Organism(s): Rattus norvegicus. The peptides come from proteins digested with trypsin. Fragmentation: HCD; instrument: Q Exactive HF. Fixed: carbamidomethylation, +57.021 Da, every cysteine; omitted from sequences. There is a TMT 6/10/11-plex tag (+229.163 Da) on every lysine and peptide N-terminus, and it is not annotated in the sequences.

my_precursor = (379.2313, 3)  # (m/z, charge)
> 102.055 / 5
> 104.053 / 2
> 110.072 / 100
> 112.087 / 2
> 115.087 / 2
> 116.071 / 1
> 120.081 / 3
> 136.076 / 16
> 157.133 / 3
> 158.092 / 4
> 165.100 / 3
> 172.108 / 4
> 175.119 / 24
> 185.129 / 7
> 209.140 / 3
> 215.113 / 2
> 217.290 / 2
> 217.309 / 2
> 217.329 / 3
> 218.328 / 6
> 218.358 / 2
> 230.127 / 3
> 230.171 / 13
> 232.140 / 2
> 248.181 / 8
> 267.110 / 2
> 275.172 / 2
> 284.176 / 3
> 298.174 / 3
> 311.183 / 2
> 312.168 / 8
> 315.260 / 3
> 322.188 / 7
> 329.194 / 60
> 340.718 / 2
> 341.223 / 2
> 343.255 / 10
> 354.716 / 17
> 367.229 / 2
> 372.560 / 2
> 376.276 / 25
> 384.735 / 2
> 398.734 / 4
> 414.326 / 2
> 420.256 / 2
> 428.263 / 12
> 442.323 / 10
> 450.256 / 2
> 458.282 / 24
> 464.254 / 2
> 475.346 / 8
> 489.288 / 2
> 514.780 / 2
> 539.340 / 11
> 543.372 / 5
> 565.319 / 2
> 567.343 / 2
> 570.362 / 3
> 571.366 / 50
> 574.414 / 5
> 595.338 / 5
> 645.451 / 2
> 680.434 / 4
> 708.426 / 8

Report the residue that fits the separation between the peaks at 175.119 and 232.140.
Here the gap is 57.021, a match for glycine (G) with its residue mass of 57.021.

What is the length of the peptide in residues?
Residues: 8.

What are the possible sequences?
LVEHVPGR
Estimated probability: 0.99

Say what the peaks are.
* 175.119 = y1
* 232.140 = y2
* 329.194 = y3
* 165.100 = y3++
* 428.263 = y4
* 565.319 = y5
* 343.255 = b1
* 442.323 = b2
* 571.366 = b3
* 708.426 = b4
* 354.716 = b4++
* 158.092 = y1-NH3
* 215.113 = y2-NH3
* 311.183 = y3-H2O
* 312.168 = y3-NH3
* 315.260 = a1
* 414.326 = a2
* 543.372 = a3
* 680.434 = a4
* 267.110 = internal-EH
* 102.055 = imm. E
* 110.072 = imm. H
* 112.087 = imm. R-NH3
* 230.171 = cleaved tag

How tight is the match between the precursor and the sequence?
A theoretical m/z of 379.2310 puts the error at +0.7 ppm.

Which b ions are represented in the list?
b1, b2, b3 and b4.

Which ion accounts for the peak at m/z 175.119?
What appears at m/z 175.119 is y1, namely the last residue (R), charge 1+.